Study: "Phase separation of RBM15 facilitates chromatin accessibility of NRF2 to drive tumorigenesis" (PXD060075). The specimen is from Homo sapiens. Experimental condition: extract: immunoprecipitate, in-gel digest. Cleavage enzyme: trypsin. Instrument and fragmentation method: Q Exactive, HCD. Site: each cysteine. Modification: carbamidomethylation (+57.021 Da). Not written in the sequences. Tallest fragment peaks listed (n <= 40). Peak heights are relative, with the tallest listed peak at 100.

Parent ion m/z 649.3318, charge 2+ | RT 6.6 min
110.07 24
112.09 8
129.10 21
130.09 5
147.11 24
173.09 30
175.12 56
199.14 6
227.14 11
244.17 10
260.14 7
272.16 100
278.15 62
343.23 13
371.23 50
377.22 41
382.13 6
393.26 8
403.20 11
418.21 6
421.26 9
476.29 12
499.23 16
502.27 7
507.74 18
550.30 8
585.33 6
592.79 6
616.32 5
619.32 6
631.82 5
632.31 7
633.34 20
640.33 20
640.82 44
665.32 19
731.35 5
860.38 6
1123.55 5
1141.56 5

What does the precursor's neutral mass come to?
1296.649 Da, the result of (m/z minus 1.00728) times 2.

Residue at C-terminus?
R = arginine.

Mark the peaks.
110.07	immonium H
112.09	immonium R-NH3
175.12	y1
382.13	internal HED
393.26	a4
421.26	b4
499.23	y8-NH3++
507.74	y8++
550.30	b5
592.79	y10++
616.32	y5-NH3
633.34	y5
640.33	precursor-H2O++
640.82	precursor-NH3++
665.32	b6
731.35	y6-NH3
860.38	y7-NH3
1123.55	b10

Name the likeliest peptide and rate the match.
#1 LGIHEDSTNRR (99%)

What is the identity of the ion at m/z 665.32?
At m/z 665.32: b6, corresponding to the first 6 residues (LGIHED), charge 1+.

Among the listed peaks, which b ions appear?
b4, b5, b6 and b10.

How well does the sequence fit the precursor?
The calculated value is m/z 649.3340, and the resulting error is -3.4 ppm.